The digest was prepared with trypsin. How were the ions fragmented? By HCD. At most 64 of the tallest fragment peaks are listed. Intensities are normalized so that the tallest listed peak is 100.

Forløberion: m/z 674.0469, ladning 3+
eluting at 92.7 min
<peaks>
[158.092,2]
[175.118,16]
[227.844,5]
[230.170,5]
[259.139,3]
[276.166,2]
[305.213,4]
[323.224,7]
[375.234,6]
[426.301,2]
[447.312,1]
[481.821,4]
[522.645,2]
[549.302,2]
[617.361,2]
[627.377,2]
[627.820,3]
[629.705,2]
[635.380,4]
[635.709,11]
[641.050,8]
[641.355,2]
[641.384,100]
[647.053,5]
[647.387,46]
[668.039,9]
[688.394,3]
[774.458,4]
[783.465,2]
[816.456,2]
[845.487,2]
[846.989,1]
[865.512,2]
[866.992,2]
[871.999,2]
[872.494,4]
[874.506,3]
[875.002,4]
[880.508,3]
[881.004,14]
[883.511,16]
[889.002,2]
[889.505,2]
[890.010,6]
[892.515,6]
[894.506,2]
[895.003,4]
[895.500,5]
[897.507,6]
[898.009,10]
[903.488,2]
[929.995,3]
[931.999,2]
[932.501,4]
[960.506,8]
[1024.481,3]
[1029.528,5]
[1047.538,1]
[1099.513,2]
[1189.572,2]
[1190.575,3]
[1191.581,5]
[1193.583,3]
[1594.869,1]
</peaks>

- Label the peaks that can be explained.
  y1 at 175.12, y2 at 276.17, y3 at 375.23, y5 at 617.36, y6 at 688.39, y7 at 816.46, y8 at 903.49, y9 at 960.51, b2 2+ at 447.31, y1-NH3 at 158.09, y2-NH3 at 259.14, y10-H3PO4 at 1029.53, b3-H3PO4 2+ at 481.82, b9-H3PO4 2+ at 774.46, parent-H3PO4 3+ at 641.38, parent-H2O 3+ at 668.04, tag ion at 305.21

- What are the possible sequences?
  1. [TMTpro]-K[TMTpro]RS[Phospho]GSQALEVTR [99%]

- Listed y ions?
  y1, y2, y3, y5, y6, y7, y8 and y9.

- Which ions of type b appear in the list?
  b2.

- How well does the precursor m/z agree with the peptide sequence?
  The mass error is +3.2 ppm, as the calculated m/z is 674.0447.

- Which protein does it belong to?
  Disheveled-associated activator of morphogenesis 2 (DAAM2, Q86T65), residues 1048 to 1059.